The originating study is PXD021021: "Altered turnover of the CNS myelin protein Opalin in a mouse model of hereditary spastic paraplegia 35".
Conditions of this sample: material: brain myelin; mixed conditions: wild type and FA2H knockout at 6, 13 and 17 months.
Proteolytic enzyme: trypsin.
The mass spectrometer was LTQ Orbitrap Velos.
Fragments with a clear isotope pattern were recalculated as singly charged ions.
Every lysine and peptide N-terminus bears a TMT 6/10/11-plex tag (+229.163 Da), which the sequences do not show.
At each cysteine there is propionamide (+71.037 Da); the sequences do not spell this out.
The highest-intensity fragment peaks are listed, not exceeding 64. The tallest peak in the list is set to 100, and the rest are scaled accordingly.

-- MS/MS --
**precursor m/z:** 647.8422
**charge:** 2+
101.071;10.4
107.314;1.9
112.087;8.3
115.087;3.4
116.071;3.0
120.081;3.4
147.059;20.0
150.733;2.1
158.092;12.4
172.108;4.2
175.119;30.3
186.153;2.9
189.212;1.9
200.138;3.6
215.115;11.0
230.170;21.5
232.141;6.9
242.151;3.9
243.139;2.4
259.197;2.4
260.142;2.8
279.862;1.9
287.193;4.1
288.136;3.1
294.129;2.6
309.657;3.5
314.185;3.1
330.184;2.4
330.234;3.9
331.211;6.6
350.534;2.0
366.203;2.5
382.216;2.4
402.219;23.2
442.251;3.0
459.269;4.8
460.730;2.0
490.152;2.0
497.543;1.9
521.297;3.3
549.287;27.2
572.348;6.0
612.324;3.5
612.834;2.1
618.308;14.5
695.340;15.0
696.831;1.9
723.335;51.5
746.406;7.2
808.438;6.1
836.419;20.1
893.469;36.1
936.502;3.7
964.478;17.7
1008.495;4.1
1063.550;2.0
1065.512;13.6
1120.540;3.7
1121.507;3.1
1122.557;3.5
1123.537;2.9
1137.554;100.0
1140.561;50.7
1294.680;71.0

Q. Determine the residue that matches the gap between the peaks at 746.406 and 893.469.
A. Gap 147.063: phenylalanine (F), residue mass 147.068.

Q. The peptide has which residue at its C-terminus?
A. Arginine (R).

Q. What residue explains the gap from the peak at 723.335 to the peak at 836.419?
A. The match is leucine or isoleucine (L/I): gap 113.084, residue mass 113.084.

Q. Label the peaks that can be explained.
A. immonium Q (101.071), immonium R-NH3 (112.087), immonium F (120.081), y1-NH3 (158.092), y1 (175.119), y2-NH3 (215.115), cleaved tag (230.170), y2 (232.141), IQ internal (242.151), a1 (259.197), CI-CO internal (260.142), b1 (287.193), CI internal (288.136), y3-NH3 (314.185), y3 (331.211), b2 (402.219), y4 (459.269), a3 (521.297), b3 (549.287), y5 (572.348), a4 (695.340), b4 (723.335), y6 (746.406), b5 (836.419), y7 (893.469), b6 (964.478), y8 (1008.495), b7 (1063.550), prec (1294.680)

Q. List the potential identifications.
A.
1. GDFCIQVGR: high, 99%

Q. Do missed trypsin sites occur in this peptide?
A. Missed cleavages: none.

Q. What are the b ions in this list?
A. b1, b2, b3, b4, b5, b6 and b7.

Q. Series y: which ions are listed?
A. y1, y2, y3, y4, y5, y6, y7 and y8.